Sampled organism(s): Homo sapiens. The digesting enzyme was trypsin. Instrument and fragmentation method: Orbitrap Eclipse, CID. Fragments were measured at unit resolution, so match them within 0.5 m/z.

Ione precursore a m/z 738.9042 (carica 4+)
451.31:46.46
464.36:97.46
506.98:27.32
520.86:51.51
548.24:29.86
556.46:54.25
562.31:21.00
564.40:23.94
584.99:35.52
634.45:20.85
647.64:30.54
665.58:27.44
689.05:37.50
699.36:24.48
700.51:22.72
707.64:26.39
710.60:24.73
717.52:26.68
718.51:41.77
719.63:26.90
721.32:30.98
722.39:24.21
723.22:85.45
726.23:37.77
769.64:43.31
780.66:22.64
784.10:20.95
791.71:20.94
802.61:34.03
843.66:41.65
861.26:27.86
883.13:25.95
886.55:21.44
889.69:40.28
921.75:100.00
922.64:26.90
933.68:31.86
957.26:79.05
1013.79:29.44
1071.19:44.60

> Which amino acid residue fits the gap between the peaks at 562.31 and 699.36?
Subtraction gives 137.05, which matches the residue mass of histidine (H) (137.06).

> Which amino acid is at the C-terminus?
Residue: arginine (R).

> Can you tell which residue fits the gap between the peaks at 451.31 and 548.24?
Observed 96.93, residue mass 97.05, matched to proline (P).

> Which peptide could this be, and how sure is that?
#1 [TMTpro]-WAHLDIAGVM[Oxidation]TNK[TMTpro]DEVPYLR, 99%

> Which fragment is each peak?
y3 (451.31); b5^2 (464.36); b6^2 (520.86); y4 (548.24); b7^2 (556.46); b2 (562.31); b8^2 (584.99); b9^2 (634.45); y5 (647.64); b3 (699.36); b15^3 or y10^2 (769.64); b16^3 (802.61); y11^2 (843.66); y13^2 (921.75); y14^2 (957.26); y15^2 (1013.79); y16^2 (1071.19)